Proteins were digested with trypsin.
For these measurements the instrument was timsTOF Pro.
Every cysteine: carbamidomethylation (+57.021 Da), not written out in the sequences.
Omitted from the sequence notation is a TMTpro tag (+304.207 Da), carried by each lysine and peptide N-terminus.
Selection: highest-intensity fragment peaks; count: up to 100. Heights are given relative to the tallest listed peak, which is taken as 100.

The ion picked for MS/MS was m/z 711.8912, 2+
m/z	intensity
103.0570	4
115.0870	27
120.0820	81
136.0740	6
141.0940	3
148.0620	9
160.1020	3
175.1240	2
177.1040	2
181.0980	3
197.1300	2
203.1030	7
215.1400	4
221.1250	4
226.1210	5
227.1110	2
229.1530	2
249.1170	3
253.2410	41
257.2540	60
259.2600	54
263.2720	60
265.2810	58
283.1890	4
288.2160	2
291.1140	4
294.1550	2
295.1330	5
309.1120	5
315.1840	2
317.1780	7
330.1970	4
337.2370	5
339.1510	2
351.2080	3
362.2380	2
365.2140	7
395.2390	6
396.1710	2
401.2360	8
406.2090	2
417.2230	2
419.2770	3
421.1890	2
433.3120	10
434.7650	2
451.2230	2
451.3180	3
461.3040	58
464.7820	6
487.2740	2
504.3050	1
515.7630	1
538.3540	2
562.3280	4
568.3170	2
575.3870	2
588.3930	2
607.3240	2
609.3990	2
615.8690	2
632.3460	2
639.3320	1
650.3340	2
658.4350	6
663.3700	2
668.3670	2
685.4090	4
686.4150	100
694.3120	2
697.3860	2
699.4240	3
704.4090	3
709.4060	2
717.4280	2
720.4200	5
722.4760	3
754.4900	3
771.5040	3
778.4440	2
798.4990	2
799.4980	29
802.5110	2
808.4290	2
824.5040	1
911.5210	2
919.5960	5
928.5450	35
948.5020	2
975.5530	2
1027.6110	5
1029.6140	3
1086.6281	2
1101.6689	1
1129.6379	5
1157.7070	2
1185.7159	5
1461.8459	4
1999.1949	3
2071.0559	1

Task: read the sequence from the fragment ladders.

Taking the precursor at m/z 711.8912 with its charge of 2+, we get a neutral mass of 1421.768 Da.

y series, reading in from the C-terminus, initial value water plus a proton (19.018):
y1 148.0620: +129.0442 = E
y2 295.1330: +147.0710 = F
y3 396.1710: +101.0380 = T
Gap between the last y ion and the whole peptide (MH+): 1026.60 = residues left unassigned

From a start of one proton (1.007), the b ions read from the N-terminal end:
b1 362.2380: +361.2307 = G with the terminal +304.21
b2 461.3040: +99.0660 = V
b4 686.4150: +225.1110 = a mass that would fit P + Q
b5 799.4980: +113.0830 = L/I
b6 928.5450: +129.0470 = E
b7 1027.6110: +99.0660 = V
Step from the last b ion to MH+ less water: 377.15 = residues left unassigned

That gives GV<gap 225.1110>LEVTFE; these steps do not settle the rest. Mass does not tell L from I, so L stands for either.

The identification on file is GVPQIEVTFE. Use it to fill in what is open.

- PQ: calculated 225.111, observed 225.1110
Whole peptide: calculated 1421.773 Da, measured 1421.768.

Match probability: 0.99
Fragment matches: 148.0620 is y1 +E; 295.1330 is y2 +F; 396.1710 is y3 +T; 362.2380 is b1 +G; 461.3040 is b2 +V; 686.4150 is b4 +PQ; 799.4980 is b5 +I; 928.5450 is b6 +E; 1027.6110 is b7 +V; 911.5210 is b6-NH3; 433.3120 is a2; 771.5040 is a5; 120.0820 is F immonium